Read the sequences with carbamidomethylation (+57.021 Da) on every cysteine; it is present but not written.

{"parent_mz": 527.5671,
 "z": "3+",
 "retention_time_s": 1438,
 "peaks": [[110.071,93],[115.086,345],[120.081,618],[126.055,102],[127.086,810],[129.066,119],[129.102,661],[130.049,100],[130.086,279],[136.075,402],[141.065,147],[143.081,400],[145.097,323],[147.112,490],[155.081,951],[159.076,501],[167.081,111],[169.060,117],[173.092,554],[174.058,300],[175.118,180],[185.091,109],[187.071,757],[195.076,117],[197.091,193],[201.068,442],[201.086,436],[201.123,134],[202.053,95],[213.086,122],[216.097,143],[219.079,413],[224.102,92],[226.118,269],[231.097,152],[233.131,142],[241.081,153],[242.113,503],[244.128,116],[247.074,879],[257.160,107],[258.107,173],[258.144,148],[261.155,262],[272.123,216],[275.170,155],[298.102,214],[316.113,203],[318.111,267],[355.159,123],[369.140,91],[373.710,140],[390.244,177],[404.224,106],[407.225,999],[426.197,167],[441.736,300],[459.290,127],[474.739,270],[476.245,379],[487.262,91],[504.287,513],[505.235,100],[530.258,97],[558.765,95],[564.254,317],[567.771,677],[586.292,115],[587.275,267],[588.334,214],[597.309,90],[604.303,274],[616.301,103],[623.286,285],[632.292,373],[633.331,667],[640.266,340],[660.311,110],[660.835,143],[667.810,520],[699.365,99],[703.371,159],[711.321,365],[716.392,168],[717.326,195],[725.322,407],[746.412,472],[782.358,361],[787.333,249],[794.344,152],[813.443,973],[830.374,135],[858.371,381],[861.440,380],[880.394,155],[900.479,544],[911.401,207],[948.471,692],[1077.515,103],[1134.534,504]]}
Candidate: MDAEGESDLENSRK
Assignment confidence: 99%
Other possibilities: none found
Elemental formula: C61H101N19O28S | Bond coverage: 12 of 13 | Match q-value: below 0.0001 | From protein: Talin 1 (TLN1, A0A671YKR0) | Precursor neutral mass: 1579.679 Da
What each peak is:
247.074: b2
948.471: y8
567.771: y10^2
633.331: y5
129.102: y1-H2O
667.810: y12^2
504.287: y4
1134.534: y10
147.112: y1
746.412: y6
219.079: a2
725.322: y13^2
861.440: y7
632.292: y11^2
623.286: y11-H2O^2
130.086: y1-NH3
474.739: y8^2
318.111: b3
298.102: int(DAE-H2O)
316.113: int(DAE)
390.244: y3
258.107: int(AEG)
373.710: y6^2
616.301: y5-NH3
1077.515: y9
530.258: y9-H2O^2
558.765: y10-H2O^2
487.262: y4-NH3

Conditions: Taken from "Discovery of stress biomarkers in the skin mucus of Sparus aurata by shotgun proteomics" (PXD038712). The sample is from Sparus aurata. Sample conditions: material: skin mucus; treatment: hypoxia. Peptides were produced with trypsin as the protease. The mass spectrometer used for acquisition was Q Exactive.